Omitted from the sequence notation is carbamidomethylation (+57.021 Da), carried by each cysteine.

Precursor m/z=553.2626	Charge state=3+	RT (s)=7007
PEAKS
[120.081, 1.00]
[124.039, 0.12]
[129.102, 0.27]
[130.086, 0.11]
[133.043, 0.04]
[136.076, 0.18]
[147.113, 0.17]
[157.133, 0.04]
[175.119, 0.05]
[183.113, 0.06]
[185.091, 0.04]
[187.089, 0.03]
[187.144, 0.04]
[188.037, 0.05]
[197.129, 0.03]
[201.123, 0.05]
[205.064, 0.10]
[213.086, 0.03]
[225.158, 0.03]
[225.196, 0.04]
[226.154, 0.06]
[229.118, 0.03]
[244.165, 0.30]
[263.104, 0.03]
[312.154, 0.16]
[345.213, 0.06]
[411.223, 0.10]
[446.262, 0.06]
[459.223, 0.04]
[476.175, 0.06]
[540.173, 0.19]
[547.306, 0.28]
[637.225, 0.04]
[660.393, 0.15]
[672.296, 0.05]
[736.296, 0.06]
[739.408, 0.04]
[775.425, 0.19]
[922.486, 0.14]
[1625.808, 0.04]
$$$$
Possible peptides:
#1 GM[Oxidation]YDGPVFDLTTTPK (near certain)
Calculated mass: 1656.7705 Da; Precursor mass error: -2.7 ppm; Matched intensity: 80%; Cleavages seen: 11 of 14; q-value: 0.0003; Protein: Dihydropyrimidinase-related protein 3 (Dpysl3, Q62188); Residues: 497-511; Species: Mus musculus
Peak annotations:
* 120.081 = immonium F
* 244.165 = y2
* 547.306 = y5
* 129.102 = y1-H2O
* 775.425 = y7
* 540.173 = b5
* 136.076 = immonium Y
* 147.113 = y1
* 660.393 = y6
* 922.486 = y8
* 130.086 = y1-NH3
* 205.064 = b2
* 226.154 = y2-H2O
* 476.175 = b5-CH4SO
* 736.296 = b7
* 345.213 = y3
* 446.262 = y4
* 672.296 = b7-CH4SO
* 201.123 = int. DL-CO
* 459.223 = int. PVFD
* 637.225 = b6
* 263.104 = int. FD
* 229.118 = int. DL
* 197.129 = int. PV

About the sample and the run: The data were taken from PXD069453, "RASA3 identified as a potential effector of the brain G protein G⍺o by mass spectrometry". The sample was prepared from Mus musculus. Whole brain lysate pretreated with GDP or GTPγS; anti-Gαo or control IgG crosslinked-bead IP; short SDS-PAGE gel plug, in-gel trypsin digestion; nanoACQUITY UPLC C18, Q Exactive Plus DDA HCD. The sample: material: whole brain lysate immunoprecipitate; treatment: anti-Gαo IP, GDP; dose: 100 µM nucleotide; extract: gel plug in-gel tryptic digest. Enzyme: trypsin. Data acquired on Q Exactive Plus.